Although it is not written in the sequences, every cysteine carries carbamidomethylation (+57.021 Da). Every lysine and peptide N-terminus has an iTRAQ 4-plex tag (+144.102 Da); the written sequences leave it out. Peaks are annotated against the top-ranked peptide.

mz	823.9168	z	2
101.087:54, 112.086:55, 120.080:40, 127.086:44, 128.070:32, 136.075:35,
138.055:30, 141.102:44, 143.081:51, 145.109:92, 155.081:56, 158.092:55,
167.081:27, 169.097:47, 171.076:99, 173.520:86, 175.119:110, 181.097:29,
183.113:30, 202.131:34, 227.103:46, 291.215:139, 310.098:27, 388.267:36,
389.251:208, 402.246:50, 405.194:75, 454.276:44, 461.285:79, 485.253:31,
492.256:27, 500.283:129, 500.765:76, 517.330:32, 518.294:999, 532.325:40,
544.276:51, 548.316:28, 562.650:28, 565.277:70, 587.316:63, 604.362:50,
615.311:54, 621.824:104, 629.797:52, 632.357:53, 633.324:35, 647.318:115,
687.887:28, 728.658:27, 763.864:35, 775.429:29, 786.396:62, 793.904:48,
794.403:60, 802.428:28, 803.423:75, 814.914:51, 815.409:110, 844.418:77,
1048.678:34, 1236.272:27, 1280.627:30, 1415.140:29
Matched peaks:
- y1 +R, 175.12
- y3 +IT, 389.25
- y4 +E, 518.29
- y5 +N[+0.9840], 633.32
- y8 +PGG, 844.42
- y9(2+) +R, 500.77
- y11(2+) +LE, 621.82
- b2 +ME, 405.19
- b4 +LE, 647.32
- b5 +R, 803.42
- b9(2+), 565.28
- b10(2+) +E, 629.80
- y1-17, 158.09
- y4-18, 500.28
- y5-18, 615.31
- b5-17, 786.40
- a5, 775.43
- precursor-18(2+), 814.91
- precursor-17(2+), 815.41
- internal PG-28, 127.09
- internal PG, 155.08
- immonium R-17, 112.09
- cleaved tag, 145.11
Best candidate: MELERPGGN[+0.9840]EITR
Match confidence: confident, 99%
Other possibilities: nothing close
PTMs: deamidation on N9 | Formula: C65[13C]3H115N20[15N]O24S | Matched intensity: 60% | Backbone bonds with an ion: 7 of 12 | From protein: Fibrinogen alpha chain (FGA, P02671) | Precursor neutral mass: 1645.819 Da

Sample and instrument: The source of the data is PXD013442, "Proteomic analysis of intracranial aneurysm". Organism(s): Homo sapiens. Conditions of this sample: material: brain vessel tissue; groups in itraq mix: control and three intracranial aneurysm subgroups (pooled). Proteolysis was carried out with trypsin. How were the spectra acquired? On LTQ Orbitrap, using HCD.